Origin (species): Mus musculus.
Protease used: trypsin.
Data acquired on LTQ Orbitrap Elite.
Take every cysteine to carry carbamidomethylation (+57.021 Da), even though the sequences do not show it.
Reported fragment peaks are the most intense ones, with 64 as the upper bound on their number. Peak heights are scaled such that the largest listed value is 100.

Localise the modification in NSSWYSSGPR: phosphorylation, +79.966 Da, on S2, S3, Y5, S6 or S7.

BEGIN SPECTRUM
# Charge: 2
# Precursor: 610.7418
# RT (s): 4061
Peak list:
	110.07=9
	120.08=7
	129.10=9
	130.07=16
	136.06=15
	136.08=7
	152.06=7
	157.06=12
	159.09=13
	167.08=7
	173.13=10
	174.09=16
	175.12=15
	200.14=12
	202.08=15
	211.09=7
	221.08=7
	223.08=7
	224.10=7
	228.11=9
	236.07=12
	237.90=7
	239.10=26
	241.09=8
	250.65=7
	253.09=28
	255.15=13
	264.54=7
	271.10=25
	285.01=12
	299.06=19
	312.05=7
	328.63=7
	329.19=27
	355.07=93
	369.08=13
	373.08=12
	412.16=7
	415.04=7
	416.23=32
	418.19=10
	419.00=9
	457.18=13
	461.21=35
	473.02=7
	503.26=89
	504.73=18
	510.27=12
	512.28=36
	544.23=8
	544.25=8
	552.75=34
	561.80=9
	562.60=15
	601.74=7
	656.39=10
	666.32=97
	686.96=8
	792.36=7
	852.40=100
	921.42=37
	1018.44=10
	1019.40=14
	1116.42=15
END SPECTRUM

Take b2 at 202.08 and y8 at 1019.40: this evidence fits S3 and not S2. b3 at 369.08, y6 at 666.32 and y7 at 852.40 can be explained by S3 but not by Y5. It is S3, and not S6, that fits y5 at 503.26, y6 at 666.32 and y7 at 852.40. S3 is the site: NSS(ph)WYSSGPR.

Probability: 0.99
Peak identities: 175.12 y1, 329.19 y3, 416.23 y4, 503.26 y5, 666.32 y6, 852.40 y7, 1019.40 y8, 202.08 b2, 369.08 b3, 255.15 y2-NH3, 418.19 y7-NH3^2, 921.42 y8-H3PO4, 461.21 y8-H3PO4^2, 504.73 y9-H3PO4^2, 271.10 b3-H3PO4, 457.18 b4-H3PO4, 174.09 a2, 601.74 prec-H2O^2, 136.08 Y immonium, 159.09 W immonium